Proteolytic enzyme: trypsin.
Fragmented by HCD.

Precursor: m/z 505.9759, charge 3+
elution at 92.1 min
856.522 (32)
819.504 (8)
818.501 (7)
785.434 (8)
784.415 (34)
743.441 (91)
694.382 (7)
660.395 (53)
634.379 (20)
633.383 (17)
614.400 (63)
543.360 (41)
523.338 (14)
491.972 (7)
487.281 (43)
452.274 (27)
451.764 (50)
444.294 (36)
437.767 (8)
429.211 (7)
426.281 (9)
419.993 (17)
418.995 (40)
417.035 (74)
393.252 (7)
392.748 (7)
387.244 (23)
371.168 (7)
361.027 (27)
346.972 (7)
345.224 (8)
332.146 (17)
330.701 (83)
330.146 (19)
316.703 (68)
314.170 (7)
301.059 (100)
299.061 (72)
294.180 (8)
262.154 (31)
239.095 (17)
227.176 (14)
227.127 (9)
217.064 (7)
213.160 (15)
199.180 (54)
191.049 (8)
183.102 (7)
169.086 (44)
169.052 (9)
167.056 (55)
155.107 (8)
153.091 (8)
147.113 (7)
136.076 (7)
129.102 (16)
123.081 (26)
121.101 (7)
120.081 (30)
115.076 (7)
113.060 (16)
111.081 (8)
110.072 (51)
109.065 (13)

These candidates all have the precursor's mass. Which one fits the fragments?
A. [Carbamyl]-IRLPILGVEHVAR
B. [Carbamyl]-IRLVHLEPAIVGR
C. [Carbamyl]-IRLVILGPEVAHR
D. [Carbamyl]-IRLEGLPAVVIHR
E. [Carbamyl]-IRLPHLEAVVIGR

Option E.

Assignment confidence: very high, 99%
Peak assignments:
ion	m/z
y3	345.224
y4	444.294
y5	543.360
y6	614.400
y7	743.441
y8	856.522
b3	426.281
b4	523.338
b5	660.395
b5++	330.701
b6++	387.244
b7++	451.764
b8++	487.281
b11-NH3++	634.379
a1	129.102
int(LEA)	314.170
imm H	110.072